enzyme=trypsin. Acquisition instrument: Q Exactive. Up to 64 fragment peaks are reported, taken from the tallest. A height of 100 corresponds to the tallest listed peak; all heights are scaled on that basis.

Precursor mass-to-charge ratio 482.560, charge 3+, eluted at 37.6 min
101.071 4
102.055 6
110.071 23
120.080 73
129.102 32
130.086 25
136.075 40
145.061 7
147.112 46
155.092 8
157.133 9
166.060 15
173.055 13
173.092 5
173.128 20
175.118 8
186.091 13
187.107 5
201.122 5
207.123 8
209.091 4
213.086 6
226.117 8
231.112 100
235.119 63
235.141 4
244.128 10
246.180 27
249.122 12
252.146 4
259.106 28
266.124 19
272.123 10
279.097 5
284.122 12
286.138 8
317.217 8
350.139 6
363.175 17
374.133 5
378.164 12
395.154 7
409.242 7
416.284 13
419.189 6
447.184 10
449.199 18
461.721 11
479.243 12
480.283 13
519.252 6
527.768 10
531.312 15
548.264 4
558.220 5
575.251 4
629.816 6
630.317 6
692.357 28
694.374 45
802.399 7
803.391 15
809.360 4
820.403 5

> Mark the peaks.
y1 +K = 147.112 | y2 +V = 246.180 | y3 +Y = 409.242 | y4 +A = 480.283 | y6 +PD = 692.357 | y8²⁺ +HQ = 479.243 | y9²⁺ +P = 527.768 | y1-H2O = 129.102 | y1-NH3 = 130.086 | y7-H2O = 802.399 | y7-NH3 = 803.391 | y9-NH3²⁺ = 519.252 | b2-H2O = 259.106 | b3-H2O = 374.133 | a1 = 102.055 | a2 = 249.122 | internal PDA = 284.122 | internal PHQ = 363.175 | internal PDAY = 447.184 | internal DAYV = 449.199 | internal PHQPD = 575.251 | immonium Q = 101.071 | immonium H = 110.071 | immonium F = 120.080 | immonium Y = 136.075

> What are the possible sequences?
{"EFDPHQPDAYVK": "99%"}

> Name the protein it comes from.
Putative nitrate ABC transporter, nitrate binding protein NrtA (NITMOv2_1271, A0A0K2GA00), residues 439 to 450.